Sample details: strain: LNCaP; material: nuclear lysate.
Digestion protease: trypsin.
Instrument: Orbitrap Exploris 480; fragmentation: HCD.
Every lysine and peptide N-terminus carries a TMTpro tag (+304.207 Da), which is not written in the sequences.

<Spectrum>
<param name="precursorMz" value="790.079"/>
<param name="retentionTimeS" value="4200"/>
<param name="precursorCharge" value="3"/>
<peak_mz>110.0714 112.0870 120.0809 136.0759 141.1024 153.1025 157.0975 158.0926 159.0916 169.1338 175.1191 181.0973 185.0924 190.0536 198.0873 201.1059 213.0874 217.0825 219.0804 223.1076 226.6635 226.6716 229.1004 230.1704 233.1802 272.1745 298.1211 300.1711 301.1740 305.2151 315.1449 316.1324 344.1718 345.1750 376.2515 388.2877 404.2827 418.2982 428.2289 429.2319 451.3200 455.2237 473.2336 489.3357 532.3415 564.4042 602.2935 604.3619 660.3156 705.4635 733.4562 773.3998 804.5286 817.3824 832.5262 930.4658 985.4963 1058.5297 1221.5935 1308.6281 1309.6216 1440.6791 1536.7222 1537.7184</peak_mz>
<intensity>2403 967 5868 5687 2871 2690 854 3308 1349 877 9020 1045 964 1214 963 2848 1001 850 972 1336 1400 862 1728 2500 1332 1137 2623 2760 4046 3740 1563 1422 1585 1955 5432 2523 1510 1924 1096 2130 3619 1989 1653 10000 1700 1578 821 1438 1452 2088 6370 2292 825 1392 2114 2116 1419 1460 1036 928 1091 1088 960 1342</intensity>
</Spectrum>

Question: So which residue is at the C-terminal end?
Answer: Residue: arginine (R).

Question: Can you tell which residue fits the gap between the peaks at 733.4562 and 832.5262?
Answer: Subtraction gives 99.0700, which matches the residue mass of valine (V) (99.0684).

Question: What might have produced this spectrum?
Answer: ALPFVPMSYQLSQTYYR [near certain, 99%]

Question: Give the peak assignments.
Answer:
175.1191 → y1
602.2935 → y4
817.3824 → y6
930.4658 → y7
1058.5297 → y8
1221.5935 → y9
1308.6281 → y10
1536.7222 → y12
376.2515 → b1
489.3357 → b2
733.4562 → b4
832.5262 → b5
158.0926 → y1-NH3
705.4635 → a4
804.5286 → a5
201.1059 → int PM-CO
219.0804 → int MS
229.1004 → int PM
298.1211 → int PMS-H2O
316.1324 → int PMS
112.0870 → imm R-NH3
120.0809 → imm F
136.0759 → imm Y
305.2151 → tag ion
1309.6216 → y10 13C
1537.7184 → y12 13C

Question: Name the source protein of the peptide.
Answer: General transcription factor 3C polypeptide 1 (GTF3C1, Q12789), residues 1493 to 1509.

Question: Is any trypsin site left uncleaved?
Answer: Missed cleavages: none.